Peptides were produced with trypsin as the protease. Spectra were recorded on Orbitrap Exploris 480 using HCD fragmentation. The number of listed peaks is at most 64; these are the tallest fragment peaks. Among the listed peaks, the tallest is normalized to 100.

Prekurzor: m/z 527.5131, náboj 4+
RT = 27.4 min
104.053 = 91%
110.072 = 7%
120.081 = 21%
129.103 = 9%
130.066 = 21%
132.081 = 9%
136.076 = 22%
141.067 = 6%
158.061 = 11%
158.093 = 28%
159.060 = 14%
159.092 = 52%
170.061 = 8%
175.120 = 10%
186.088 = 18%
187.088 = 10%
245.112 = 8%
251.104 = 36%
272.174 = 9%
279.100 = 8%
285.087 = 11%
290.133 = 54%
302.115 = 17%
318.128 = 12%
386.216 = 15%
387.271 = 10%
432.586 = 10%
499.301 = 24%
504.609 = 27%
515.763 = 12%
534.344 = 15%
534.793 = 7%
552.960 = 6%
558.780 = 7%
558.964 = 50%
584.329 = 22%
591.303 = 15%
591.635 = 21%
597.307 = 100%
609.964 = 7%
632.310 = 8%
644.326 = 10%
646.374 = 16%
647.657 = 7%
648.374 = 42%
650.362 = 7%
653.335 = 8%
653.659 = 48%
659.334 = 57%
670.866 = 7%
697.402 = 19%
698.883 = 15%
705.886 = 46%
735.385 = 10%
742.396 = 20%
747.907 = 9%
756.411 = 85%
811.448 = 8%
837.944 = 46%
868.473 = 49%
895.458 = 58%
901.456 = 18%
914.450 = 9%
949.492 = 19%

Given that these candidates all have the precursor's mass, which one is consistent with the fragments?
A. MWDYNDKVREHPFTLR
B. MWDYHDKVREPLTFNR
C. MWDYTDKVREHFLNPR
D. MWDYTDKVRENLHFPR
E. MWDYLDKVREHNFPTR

C
Looking at matched b and y ions, we get 9 for A, 10 for B, 18 for C, 15 for D and 9 for E.

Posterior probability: 0.99
Peak identities: M immonium 104.053, H immonium 110.072, F immonium 120.081, Y immonium 136.076, y1-NH3 158.093, W immonium 159.092, y1 175.120, int. DY-CO 251.104, y2 272.174, int. DY 279.100, a2 290.133, int. WD 302.115, b2 318.128, y3 386.216, y10³⁺ 432.586, y4 499.301, y12³⁺ 504.609, y8²⁺ 534.793, y13³⁺ 558.964, y9²⁺ 584.329, y14³⁺ 597.307, y5 646.374, y10²⁺ 648.374, y15³⁺ 659.334, y11²⁺ 705.886, y12²⁺ 756.411, y13²⁺ 837.944, y14²⁺ 895.458